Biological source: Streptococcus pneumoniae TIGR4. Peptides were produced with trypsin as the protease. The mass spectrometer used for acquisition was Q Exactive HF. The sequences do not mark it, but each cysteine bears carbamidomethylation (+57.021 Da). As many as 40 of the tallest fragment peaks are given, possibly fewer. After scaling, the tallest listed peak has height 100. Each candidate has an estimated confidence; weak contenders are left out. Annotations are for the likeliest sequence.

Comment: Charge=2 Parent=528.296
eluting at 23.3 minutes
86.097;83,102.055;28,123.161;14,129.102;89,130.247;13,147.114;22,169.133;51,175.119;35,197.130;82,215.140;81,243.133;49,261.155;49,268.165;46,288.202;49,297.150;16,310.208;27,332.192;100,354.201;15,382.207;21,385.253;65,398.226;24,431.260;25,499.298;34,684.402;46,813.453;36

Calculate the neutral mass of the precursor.
Computed: 1054.577 Da. Method: (m/z − 1.00728) × 2.

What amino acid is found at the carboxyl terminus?
Residue: arginine (R).

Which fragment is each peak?
86.097 immonium L/I; 102.055 immonium E; 175.119 y1; 215.140 a2; 243.133 b2; 288.202 y2; 385.253 y3; 398.226 y7-H2O^2+; 499.298 y4; 684.402 y6; 813.453 y7

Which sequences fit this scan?
#1 LEEGKNPIR: firm, 99%